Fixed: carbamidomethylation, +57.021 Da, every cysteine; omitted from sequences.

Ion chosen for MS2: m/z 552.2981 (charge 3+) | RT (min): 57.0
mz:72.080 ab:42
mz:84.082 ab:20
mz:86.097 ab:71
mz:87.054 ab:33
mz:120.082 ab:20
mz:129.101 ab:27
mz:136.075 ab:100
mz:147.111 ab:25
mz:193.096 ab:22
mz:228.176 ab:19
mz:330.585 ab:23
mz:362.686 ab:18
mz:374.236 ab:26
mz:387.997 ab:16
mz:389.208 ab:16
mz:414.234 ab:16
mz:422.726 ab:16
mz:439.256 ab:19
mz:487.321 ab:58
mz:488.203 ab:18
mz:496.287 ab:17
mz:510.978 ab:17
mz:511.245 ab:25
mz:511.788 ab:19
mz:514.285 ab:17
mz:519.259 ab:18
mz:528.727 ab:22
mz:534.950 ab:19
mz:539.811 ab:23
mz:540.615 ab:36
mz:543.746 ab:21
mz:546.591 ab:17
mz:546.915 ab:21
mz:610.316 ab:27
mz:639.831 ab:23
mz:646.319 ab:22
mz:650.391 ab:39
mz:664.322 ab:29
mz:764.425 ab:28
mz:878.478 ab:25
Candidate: EKGVYSLNNYLQVK [very strong, 99%]
Chemical formula: C75H119N19O23
Calculated mass: 1653.8726 Da
Precursor error: -0.1 ppm
Matched intensity: 54%
Cleavages seen: 8 of 13
Observed mass: 1653.872 Da
Fragment matches: 72.080 -> V immonium; 86.097 -> L/I immonium; 87.054 -> N immonium; 129.101 -> y1-H2O; 136.075 -> Y immonium; 147.111 -> y1; 374.236 -> y3; 389.208 -> b7^2; 414.234 -> b4; 487.321 -> y4; 496.287 -> y8^2; 646.319 -> b6-H2O; 650.391 -> y5; 664.322 -> b6; 764.425 -> y6; 878.478 -> y7

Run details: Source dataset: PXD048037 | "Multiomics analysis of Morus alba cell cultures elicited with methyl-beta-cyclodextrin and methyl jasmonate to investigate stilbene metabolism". The material is from Morus alba. Enzyme: trypsin. Data were collected with CID fragmentation on 6550 iFunnel Q-TOF LC/MS.